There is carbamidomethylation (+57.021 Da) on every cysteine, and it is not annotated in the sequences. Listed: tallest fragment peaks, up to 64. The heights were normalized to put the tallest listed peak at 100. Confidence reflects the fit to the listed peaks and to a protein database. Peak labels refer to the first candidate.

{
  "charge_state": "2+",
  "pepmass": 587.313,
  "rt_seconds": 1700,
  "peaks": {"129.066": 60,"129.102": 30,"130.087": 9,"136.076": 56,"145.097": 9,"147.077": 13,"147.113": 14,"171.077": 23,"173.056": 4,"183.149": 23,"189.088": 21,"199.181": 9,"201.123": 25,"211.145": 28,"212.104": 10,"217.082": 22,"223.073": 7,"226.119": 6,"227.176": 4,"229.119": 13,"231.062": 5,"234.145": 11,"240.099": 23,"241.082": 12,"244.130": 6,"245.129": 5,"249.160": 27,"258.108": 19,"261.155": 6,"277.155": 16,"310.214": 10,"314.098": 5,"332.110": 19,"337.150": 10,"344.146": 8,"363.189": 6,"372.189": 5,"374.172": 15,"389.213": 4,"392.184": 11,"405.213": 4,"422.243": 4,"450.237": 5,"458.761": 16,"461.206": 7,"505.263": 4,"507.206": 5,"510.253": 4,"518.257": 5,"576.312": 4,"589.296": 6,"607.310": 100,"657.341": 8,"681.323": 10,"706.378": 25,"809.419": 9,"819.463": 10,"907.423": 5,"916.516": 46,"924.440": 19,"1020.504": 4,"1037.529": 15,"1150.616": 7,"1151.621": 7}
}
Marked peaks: {"129.102": "y1-H2O", "130.087": "y1-NH3", "147.113": "y1", "234.145": "y2", "240.099": "b2-H2O", "241.082": "b2-NH3", "258.108": "b2", "310.214": "internal PLV", "337.150": "b3-H2O", "363.189": "y3", "374.172": "internal PFE", "450.237": "b4-H2O", "458.761": "y8++", "461.206": "internal PFES", "510.253": "y4", "589.296": "y5-H2O", "607.310": "y5", "706.378": "y6", "819.463": "y7", "916.516": "y8"}
Top candidate: EQPLVPFESK
Confidence in the match: firm, 99%
Elemental formula: C54H84N12O17
Monoisotopic mass: 1172.6077 Da
Matched intensity: 40%
Precursor neutral mass: 1172.611 Da
Residues whose order the peaks leave open: E1-Q2
Probable co-eluting peptide: TDDIYLLDKYEQNK (3+), giving b2 217.082, y2 261.155, b3 332.110, y3 389.213, y4 518.257, y5 681.323, y6 809.419, y7 924.440, y8 1037.529, y9 1150.616

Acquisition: Sample conditions: organism: Plasmodium falciparum; strain: NF54; extract: streptavidin pull-down of biotinylated proteins; method: nanoLC-MS/MS Orbitrap Exploris 480 DDA positive mode. Peptides were produced with trypsin as the protease. Fragmentation type: HCD.